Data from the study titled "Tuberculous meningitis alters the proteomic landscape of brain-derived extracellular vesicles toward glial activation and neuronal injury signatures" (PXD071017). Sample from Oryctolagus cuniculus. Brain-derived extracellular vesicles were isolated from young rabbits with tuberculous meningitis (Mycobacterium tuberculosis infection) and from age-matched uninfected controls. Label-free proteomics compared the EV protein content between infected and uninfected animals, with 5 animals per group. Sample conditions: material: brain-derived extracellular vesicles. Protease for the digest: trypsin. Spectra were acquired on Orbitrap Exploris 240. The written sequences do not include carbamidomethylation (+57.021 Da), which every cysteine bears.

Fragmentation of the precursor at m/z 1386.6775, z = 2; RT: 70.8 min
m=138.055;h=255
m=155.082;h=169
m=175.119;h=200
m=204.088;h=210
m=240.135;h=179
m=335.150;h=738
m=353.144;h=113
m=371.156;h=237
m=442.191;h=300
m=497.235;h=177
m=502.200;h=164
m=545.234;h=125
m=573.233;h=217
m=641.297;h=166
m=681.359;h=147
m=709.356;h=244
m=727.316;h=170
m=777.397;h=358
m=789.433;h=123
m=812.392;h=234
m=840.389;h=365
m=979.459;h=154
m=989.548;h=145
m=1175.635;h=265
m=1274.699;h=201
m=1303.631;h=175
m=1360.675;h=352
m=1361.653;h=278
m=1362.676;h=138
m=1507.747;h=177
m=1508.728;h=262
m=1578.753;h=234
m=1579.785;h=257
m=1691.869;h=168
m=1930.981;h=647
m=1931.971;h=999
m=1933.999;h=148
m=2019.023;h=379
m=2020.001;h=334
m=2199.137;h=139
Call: YMGSLTTPACSETVVWTVFQEPIR
Chance of being right: 90%
Alternative assignments: nothing close
Molecular formula: C124H190N30O38S2 | Theoretical neutral mass: 2771.3299 Da | Precursor mass error: +3.8 ppm | Cleavages seen: 6 of 23 | Protein match: Carbonic anhydrase 4 (CA4, P48283) | Organism: Oryctolagus cuniculus | Residues the ladder does not order: Y1-T7, P8-V14, T17-V18, F19-I23
What each peak is: y1 at 175.119; y6 at 789.433; y8 at 989.548; y9 at 1175.635; y10 at 1274.699; y17 at 2019.023